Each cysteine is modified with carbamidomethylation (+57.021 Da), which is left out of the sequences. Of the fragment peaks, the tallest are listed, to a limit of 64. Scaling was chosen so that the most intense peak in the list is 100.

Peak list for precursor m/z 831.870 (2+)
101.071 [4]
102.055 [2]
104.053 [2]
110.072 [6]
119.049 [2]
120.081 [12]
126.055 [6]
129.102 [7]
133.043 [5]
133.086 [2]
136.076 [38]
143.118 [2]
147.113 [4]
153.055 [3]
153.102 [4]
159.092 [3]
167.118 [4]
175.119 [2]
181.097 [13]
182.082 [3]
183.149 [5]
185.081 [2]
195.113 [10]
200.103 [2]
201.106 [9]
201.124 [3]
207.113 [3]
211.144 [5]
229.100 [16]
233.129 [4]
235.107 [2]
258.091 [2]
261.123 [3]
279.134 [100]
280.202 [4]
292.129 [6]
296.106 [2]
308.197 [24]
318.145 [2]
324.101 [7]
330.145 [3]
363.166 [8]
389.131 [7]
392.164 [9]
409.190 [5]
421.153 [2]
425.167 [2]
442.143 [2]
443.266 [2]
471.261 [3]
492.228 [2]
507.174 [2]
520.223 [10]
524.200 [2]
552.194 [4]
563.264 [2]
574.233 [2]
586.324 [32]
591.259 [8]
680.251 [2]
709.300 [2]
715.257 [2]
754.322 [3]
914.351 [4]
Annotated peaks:
  182.082 y1 +Y
  279.134 y2 +P
  586.324 y5 +PPL
  324.101 b2 +YC
  421.153 b3 +P
  552.194 b4 +M
  715.257 b5 +Y
  914.351 b7 +QA
  261.123 y2-H2O
  471.261 y4-H2O
  296.106 a2
  524.200 a4
  167.118 int PP-CO
  183.149 int PL-CO
  195.113 int PP
  200.103 int QA
  201.106 int PM-CO
  207.113 int AY-CO
  211.144 int PL
  229.100 int PM
  235.107 int AY
  258.091 int CP
  292.129 int YQ
  308.197 int PPL
  363.166 int YQA
  389.131 int CPM
  392.164 int PMY
  520.223 int PMYQ
  591.259 int PMYQA
  754.322 int PMYQAY
  101.071 Q immonium
  104.053 M immonium
  133.043 C(cam) immonium
  136.076 Y immonium
Assignment: YCPMYQAYPPLPY
Probability correct: 99%
Also possible: nothing close
Modified residues: only the fixed ones | Molecular formula: C80H107N15O20S2 | Theoretical neutral mass: 1661.7258 Da | Backbone bonds with an ion: 8 of 12 | Precursor neutral mass: 1661.725 Da | Residues whose order the peaks leave open: Y1-C2, Q6-A7, P9-L11

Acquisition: The sample derives from Rattus norvegicus. Sample details: method: nanoLC-MS/MS, data-dependent acquisition, label-free. Digested with trypsin.